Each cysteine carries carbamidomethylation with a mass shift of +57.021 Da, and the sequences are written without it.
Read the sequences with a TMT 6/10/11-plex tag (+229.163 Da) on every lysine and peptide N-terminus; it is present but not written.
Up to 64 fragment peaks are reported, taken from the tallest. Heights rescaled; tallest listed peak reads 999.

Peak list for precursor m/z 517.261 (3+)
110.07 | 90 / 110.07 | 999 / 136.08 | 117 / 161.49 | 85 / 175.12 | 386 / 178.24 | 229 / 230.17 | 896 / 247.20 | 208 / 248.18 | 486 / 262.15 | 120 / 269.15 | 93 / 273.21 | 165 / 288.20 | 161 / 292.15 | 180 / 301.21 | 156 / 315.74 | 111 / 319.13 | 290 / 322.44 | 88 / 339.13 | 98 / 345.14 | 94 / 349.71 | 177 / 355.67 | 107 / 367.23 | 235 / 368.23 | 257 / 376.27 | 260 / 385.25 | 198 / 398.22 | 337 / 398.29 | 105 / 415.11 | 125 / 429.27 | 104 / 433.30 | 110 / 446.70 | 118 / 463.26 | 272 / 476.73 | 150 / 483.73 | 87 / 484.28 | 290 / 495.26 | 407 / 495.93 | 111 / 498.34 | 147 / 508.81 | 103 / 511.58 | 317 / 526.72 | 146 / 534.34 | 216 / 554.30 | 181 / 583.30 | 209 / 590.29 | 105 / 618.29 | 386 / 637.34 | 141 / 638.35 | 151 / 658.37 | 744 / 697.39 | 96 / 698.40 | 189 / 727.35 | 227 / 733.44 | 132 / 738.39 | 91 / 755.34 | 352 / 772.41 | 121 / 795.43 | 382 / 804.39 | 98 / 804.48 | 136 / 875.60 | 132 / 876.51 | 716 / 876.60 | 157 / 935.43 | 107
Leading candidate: CNNHHCIPLR
Assignment confidence: 0.99
Molecular formula: C61[13C]4H105N22[15N]O17S2 | Calculated mass: 1548.7605 Da | Explained intensity: 43% | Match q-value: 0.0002 | Source protein: EGF-like domain-containing protein (LRP2, A0ABI8A380) | Location: 3725-3734 | Protein's organism: Felis catus | Residues whose order the peaks leave open: C1-N3
Fragment annotation: y1 (175.12), y2 (288.20), y3 (385.25), y4 (498.34), y5 (658.37), y6 (795.43), y6²⁺ (398.22), b3 (618.29), b4 (755.34), b5²⁺ (446.70), b6²⁺ (526.72), y3-NH3 (368.23), a3 (590.29), a4 (727.35), prec-NH3³⁺ (511.58), immonium H (110.07), whole tag (230.17)

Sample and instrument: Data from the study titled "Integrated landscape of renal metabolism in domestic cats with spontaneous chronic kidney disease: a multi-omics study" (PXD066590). Organism(s): Felis catus. Conditions of this sample: material: kidney cortex. Digested with trypsin. Recorded on Orbitrap Fusion Lumos.